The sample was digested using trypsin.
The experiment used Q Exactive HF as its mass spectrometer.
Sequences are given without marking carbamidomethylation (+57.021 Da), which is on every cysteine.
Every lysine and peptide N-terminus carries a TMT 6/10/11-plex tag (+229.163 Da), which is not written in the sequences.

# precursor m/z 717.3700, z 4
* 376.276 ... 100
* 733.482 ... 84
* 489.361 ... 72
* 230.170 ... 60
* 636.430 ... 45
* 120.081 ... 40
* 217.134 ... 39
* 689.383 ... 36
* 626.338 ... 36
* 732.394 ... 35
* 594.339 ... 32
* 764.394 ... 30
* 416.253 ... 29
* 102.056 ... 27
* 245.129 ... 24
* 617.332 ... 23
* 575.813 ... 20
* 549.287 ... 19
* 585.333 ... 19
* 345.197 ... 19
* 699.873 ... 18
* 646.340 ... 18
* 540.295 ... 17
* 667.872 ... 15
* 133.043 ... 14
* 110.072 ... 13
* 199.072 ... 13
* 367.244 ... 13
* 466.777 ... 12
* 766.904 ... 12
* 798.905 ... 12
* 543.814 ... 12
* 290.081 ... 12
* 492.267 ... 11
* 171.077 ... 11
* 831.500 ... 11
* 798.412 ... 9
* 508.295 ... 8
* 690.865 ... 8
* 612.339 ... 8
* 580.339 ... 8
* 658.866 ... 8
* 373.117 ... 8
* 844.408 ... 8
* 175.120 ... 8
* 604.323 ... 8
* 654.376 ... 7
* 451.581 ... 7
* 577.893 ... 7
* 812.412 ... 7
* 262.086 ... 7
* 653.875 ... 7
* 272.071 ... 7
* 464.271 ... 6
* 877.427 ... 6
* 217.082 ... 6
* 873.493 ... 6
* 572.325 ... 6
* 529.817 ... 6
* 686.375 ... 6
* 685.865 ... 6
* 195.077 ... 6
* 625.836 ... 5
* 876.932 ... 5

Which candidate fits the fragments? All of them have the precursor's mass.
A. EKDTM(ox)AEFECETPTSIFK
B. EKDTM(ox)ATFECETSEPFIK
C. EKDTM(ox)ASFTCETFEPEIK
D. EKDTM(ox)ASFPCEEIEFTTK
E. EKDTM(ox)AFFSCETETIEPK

The peptide is EKDTM(ox)ATFECETSEPFIK (B). Matching the b and y ions to the spectrum gives 7 for A, 14 for B, 7 for C, 6 for D and 6 for E.

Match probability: 0.99
Peak labels:
| m/z | ion |
|---|---|
| 102.06 | imm. E |
| 120.08 | imm. F |
| 133.04 | imm. C(cam) |
| 199.07 | internal DT-H2O |
| 217.08 | internal DT |
| 217.13 | internal PF-CO |
| 230.17 | intact tag |
| 245.13 | internal PF |
| 262.09 | internal EC-CO |
| 272.07 | internal EC-H2O |
| 290.08 | internal EC |
| 367.24 | y4(2+) |
| 376.28 | y1 |
| 416.25 | b3(2+) |
| 466.78 | b4(2+) |
| 489.36 | y2 |
| 540.30 | b5(2+) |
| 575.81 | b6(2+) |
| 617.33 | b7-H2O(2+) |
| 626.34 | b7(2+) |
| 636.43 | y3 |
| 690.87 | b8-H2O(2+) |
| 699.87 | b8(2+) |
| 733.48 | y4 |
| 764.39 | b9(2+) |
| 831.50 | b3 |
| 844.41 | b10(2+) |